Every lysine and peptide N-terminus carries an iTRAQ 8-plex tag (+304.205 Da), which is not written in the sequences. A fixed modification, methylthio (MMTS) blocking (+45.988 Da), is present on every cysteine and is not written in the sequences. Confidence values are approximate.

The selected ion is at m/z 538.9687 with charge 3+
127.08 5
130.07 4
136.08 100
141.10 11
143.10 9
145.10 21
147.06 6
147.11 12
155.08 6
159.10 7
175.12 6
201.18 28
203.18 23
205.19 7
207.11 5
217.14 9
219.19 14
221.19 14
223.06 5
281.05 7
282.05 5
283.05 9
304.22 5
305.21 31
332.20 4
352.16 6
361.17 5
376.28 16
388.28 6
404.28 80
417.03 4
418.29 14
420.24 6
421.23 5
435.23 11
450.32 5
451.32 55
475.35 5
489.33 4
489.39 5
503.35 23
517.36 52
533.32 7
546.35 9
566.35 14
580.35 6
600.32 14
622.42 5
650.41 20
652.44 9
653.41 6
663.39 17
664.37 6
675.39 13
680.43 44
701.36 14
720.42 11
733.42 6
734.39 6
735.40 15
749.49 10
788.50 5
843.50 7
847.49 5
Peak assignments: 451.32 (y1); 600.32 (y2); 701.36 (y3); 404.28 (b1); 517.36 (b2); 680.43 (b3); 843.50 (b4); 376.28 (a1); 652.44 (a3); 136.08 (imm Y); 305.21 (intact tag)
Top hit: VLYYATCK
Assignment confidence: 99%
Modifications: only the fixed ones
Molecular formula: C60[13C]14H119N15[15N]2O18S2
Calculated mass: 1613.8771 Da
Precursor error: +4.4 ppm
Explained intensity: 47%
Backbone bonds with an ion: 7 of 7
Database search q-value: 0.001
Protein: Laminin subunit beta-3 (LAMB3, Q13751)
Neutral mass: 1613.884 Da
Stretches of unproven order: none

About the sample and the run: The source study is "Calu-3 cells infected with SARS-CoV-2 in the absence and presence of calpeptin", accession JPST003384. The biological material was derived from Homo sapiens. The protease here was trypsin. Instrument for these spectra: TripleTOF 5600.